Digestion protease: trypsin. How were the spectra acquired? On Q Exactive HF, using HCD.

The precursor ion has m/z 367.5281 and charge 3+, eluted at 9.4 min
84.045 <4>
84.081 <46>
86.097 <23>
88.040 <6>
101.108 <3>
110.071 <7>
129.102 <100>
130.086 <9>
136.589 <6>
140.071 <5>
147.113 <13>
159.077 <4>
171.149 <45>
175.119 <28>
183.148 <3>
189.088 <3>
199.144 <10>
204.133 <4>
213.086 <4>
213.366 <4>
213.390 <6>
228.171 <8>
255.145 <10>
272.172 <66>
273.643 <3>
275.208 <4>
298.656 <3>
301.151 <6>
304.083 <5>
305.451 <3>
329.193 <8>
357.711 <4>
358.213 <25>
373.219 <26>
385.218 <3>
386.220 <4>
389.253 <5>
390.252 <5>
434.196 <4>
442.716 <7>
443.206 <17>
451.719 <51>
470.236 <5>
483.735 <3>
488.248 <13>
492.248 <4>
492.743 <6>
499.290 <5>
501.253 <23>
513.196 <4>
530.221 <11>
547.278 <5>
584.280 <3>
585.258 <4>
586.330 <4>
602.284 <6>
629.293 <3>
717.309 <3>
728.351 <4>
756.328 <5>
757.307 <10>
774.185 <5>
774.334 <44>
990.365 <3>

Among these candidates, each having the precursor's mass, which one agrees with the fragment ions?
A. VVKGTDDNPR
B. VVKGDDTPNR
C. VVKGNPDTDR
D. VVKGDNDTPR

Select D (VVKGDNDTPR).

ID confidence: almost certain, 99%
Ions assigned:
ion	m/z
Imm-K-NH3	84.081
Imm-D	88.040
Imm-K	101.108
y2^2+	136.589
a2	171.149
y1	175.119
b2	199.144
int. VK	228.171
y2-NH3	255.145
y2	272.172
b6-NH3^2+	298.656
int. KGD	301.151
y3	373.219
y8-H2O^2+	442.716
y8-NH3^2+	443.206
y8^2+	451.719
y4-H2O	470.236
y4	488.248
y9-H2O^2+	492.248
y9-NH3^2+	492.743
b5	499.290
y9^2+	501.253
y5-H2O	584.280
y5-NH3	585.258
y5	602.284
y6	717.309
b7	728.351
y7-H2O	756.328
y7-NH3	757.307
y7	774.334